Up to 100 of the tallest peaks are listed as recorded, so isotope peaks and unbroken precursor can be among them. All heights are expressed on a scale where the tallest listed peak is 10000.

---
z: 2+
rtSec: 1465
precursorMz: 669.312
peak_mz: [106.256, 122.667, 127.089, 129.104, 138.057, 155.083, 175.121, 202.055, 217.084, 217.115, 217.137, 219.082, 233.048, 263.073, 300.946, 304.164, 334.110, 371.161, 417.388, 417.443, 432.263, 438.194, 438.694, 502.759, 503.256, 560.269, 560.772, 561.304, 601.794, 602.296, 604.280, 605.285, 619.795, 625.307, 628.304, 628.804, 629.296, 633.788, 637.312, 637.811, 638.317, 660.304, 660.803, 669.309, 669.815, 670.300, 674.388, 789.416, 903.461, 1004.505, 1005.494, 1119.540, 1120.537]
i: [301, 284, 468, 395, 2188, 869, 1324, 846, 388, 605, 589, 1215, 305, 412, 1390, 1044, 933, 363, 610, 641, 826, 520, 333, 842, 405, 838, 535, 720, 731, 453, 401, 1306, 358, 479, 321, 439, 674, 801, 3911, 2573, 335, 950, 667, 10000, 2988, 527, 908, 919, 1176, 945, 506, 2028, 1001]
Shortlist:
#1 AM(ox)DTNDIEKER (confidence 99%)
Mods: oxidation on M2
Chemical formula: C52H88N16O23S
Calculated monoisotopic mass: 1336.5929 Da
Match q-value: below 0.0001
Order not fixed by the main ion series: none
Ions assigned:
175.121: y1 +R
304.164: y2 +E
432.263: y3 +K
561.304: y4 +E
674.388: y5 +I
789.416: y6 +D
903.461: y7 +N
1004.505: y8 +T
502.759: y8++
1119.540: y9 +D
560.269: y9++
633.788: y10++ +M(ox)
219.082: b2 +AM(ox)
334.110: b3 +D
601.794: y10-CH4SO++
155.083: b2-CH4SO
371.161: b4-CH4SO
637.312: precursor-CH4SO++
660.304: precursor-H2O++
669.309: precursor++
217.084: int DT
263.073: int M(ox)D
503.256: y8++ isotope
560.772: y9++ isotope
602.296: y10-CH4SO++ isotope
637.811: precursor-CH4SO++ isotope
638.317: precursor-CH4SO++ 2nd isotope
660.803: precursor-H2O++ isotope
669.815: precursor++ isotope
1120.537: y9 isotope

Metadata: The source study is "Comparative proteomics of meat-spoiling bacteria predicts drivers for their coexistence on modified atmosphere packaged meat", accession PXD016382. The sample: material: bacterial cells; medium: meat simulation medium; time: exponential growth phase. The proteins underwent trypsin digestion. The instrument was Q Exactive HF-X, and the fragmentation method was HCD.